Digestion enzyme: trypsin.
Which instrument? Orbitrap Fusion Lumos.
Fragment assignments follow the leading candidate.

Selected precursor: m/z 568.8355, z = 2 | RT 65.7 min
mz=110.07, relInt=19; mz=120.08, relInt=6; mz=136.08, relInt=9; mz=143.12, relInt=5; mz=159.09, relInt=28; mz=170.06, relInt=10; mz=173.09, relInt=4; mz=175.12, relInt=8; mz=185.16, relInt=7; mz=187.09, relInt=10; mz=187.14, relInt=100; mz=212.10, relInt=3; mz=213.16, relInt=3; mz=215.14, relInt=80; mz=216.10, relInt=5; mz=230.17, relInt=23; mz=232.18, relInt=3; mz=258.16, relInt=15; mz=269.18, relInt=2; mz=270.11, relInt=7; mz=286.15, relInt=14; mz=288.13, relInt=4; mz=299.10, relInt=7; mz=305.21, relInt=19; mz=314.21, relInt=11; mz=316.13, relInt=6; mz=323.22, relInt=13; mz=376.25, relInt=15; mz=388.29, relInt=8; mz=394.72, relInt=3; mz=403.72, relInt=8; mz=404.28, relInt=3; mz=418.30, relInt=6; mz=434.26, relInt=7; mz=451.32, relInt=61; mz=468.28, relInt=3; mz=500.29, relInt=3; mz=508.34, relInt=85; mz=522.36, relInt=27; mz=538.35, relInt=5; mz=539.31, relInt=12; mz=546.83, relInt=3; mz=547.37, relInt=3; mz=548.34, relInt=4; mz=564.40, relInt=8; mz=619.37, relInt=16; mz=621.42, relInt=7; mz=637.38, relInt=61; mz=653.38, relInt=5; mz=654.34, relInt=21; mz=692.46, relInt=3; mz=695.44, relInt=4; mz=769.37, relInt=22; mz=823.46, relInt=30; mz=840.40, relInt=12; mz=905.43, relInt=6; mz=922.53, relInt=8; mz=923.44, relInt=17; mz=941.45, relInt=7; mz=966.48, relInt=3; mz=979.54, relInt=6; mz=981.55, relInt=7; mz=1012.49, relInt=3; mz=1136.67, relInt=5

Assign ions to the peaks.
451.32 is y1; 508.34 is y2; 637.38 is y3; 823.46 is y4; 922.53 is y5; 215.14 is b2; 314.21 is b3; 500.29 is b4; 619.37 is y3-H2O; 403.72 is y4-NH3^2+; 187.14 is a2; 185.16 is internal IV-CO; 213.16 is internal IV; 258.16 is internal VW-CO; 286.15 is internal VW; 288.13 is internal WE-CO; 316.13 is internal WE; 159.09 is imm. W; 305.21 is intact tag

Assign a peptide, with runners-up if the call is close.
  TIVWEGK[TMTpro] (prob. 95%)

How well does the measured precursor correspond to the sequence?
From the calculated m/z, 568.8354, an error of +0.2 ppm follows.

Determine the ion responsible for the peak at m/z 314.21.
m/z 314.21: b3, the first 3 residues (TIV), charge 1+.

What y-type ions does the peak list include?
y1, y2, y3, y4 and y5.